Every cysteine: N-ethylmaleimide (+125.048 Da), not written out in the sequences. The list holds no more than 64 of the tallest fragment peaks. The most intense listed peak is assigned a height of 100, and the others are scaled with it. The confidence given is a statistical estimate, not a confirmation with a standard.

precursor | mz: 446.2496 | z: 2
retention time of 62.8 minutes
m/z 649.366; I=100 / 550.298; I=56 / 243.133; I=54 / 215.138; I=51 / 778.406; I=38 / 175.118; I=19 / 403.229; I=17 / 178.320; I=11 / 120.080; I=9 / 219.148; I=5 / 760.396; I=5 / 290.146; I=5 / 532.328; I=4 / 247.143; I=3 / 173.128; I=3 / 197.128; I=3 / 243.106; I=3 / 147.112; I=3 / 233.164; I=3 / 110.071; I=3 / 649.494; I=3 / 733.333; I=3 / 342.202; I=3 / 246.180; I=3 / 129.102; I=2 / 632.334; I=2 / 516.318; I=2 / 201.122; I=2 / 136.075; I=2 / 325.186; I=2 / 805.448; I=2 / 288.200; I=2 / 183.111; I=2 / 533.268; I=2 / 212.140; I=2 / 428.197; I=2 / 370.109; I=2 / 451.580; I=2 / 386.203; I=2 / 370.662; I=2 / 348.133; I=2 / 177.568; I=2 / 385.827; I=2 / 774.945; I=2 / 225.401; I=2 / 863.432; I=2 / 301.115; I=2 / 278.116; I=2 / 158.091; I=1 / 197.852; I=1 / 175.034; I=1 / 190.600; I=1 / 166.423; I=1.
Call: LEVFIDR (confidence 0.99)
Modified residues: none
Chemical formula: C41H66N10O12
Calculated monoisotopic mass: 890.4862 Da
Precursor error: -1.7 ppm
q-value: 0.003
Neutral mass: 890.485 Da
Peptide ends: one end was not made by the enzyme
Residues the ladder does not order: none
Peak assignments: y1 = 175.118, y2 = 290.146, y3 = 403.229, y4 = 550.298, y5 = 649.366, y5++ = 325.186, y6 = 778.406, b2 = 243.133, b3 = 342.202, y1-NH3 = 158.091, y3-NH3 = 386.203, y4-NH3 = 533.268, y5-NH3 = 632.334, y6-H2O = 760.396, a2 = 215.138, internal-VF-CO = 219.148, internal-VF = 247.143, immonium F = 120.080

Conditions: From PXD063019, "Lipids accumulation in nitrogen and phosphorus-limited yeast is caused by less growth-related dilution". Species in the dataset: Yarrowia lipolytica and Rhodotorula toruloides. Conditions of this sample: strain: IFO0880; material: cells; method: label-free data-dependent acquisition, Orbitrap Fusion Lumos. The sample was digested using trypsin. Fragmentation by HCD.